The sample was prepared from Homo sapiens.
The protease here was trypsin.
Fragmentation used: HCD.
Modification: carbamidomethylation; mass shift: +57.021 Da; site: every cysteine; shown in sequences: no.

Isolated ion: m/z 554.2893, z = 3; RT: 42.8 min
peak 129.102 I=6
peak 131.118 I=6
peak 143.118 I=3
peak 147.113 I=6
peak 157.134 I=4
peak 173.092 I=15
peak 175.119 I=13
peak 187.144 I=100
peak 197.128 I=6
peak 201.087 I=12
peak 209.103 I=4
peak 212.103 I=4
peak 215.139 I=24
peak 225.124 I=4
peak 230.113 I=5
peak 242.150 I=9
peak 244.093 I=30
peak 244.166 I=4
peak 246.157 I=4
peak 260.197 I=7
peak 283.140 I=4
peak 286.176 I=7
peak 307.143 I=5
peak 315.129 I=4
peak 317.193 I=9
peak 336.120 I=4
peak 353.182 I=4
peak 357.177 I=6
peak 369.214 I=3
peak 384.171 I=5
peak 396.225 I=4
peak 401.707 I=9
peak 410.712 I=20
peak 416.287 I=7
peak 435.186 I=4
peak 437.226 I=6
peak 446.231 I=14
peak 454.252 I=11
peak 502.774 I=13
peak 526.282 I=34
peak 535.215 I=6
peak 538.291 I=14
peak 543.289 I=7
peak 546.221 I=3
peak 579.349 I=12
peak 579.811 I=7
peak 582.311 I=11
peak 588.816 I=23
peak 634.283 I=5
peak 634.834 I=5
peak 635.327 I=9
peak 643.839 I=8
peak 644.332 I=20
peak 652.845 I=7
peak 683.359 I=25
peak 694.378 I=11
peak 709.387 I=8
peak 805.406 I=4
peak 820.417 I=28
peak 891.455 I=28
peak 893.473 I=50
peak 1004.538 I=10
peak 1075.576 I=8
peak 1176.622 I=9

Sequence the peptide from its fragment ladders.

Given a precursor m/z of 554.2893 and a charge of 3+, the neutral mass equals 1659.846 Da.

In the y series, reading runs from the C-terminus and begins at water plus a proton (19.018):
y1 175.119: +156.101 = R
y2 246.157: +71.038 = A
y3 317.193: +71.036 = A
y4 454.252: +137.059 = H
y5 582.311: +128.059 = Q
y6 683.359: +101.048 = T
y7 820.417: +137.058 = H
y8 891.455: +71.038 = A
y9 1004.538: +113.083 = L/I
y10 1075.576: +71.038 = A
y11 1176.622: +101.046 = T
Spacing between the final y ion and MH+: 484.23 = residues left unassigned

The b ions, taken from the N-terminus, build up from a proton (1.007):
b2 244.093: +243.086 = a gap that fits D + Q, or E + N, or G + W (order open)
b3 357.177: +113.084 = L/I

From b 357.177, y 1176.622 and the neutral mass: 128.06 = Q

Sequence with mass gaps: <243.086>LQTALAHTQHAAR. I and L are not distinguished.

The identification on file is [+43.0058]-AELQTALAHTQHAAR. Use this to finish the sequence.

Gap 243.086 -> [+43.0058]-AE (243.086)
The peptide's calculated mass is 1659.844 Da.

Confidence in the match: 0.99
Labelled peaks: b2 = 244.093, y7 = 820.417, y8 = 891.455, y6 = 683.359, y11++ = 588.816, y12-NH3++ = 644.332, y7++ = 410.712, int. TA = 173.092, y8++ = 446.231, y10++ = 538.291, y1 = 175.119, y9++ = 502.774, y5 = 582.311, y4 = 454.252, y9 = 1004.538, int. LQ = 242.150, y11 = 1176.622, y7-H2O++ = 401.707, y3 = 317.193, y10 = 1075.576, y12-H2O++ = 643.839, y13++ = 709.387, y11-H2O++ = 579.811, int. TAL = 286.176, y12++ = 652.845, y4-NH3 = 437.226, b3 = 357.177, int. QT = 230.113, int. AH = 209.103, y2 = 246.157, int. QT-H2O = 212.103